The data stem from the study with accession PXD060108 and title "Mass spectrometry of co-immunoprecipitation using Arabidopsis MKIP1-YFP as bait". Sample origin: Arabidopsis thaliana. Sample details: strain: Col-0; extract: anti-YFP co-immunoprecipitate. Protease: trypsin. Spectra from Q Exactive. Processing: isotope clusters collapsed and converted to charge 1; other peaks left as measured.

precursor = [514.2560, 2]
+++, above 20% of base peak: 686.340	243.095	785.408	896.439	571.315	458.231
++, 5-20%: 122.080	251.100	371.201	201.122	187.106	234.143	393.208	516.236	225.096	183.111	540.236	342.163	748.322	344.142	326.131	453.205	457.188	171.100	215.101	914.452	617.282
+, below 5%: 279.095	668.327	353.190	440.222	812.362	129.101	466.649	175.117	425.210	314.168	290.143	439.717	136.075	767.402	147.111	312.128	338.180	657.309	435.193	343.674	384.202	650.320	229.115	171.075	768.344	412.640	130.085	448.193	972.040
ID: (ac)-AEVDISHSK - confident
Error: -0.7 ppm; Explained intensity: 79%; Bonds covered: 8 of 8; Neutral mass: 1026.497 Da; Order taken from the database: none
Annotated peaks:
| m/z | ion |
|---|---|
| 129.101 | y1-18 |
| 130.085 | y1-17 |
| 147.111 | y1 |
| 183.111 | int IS-18 |
| 201.122 | int IS |
| 215.101 | a2 |
| 225.096 | int SH |
| 229.115 | int EV |
| 234.143 | y2 |
| 243.095 | b2 |
| 312.128 | int SHS |
| 314.168 | a3 |
| 326.131 | int EVD-18 |
| 338.180 | int ISH |
| 342.163 | b3 |
| 343.674 | y6^2 |
| 344.142 | int EVD |
| 353.190 | y3-18 |
| 371.201 | y3 |
| 384.202 | y7-18^2 |
| 393.208 | y7^2 |
| 425.210 | int ISHS |
| 440.222 | y4-18 |
| 453.205 | int DISH |
| 457.188 | b4 |
| 458.231 | y4 |
| 571.315 | y5 |
| 657.309 | b6 |
| 668.327 | y6-18 |
| 686.340 | y6 |
| 767.402 | y7-18 |
| 785.408 | y7 |
| 896.439 | y8-18 |
| 914.452 | y8 |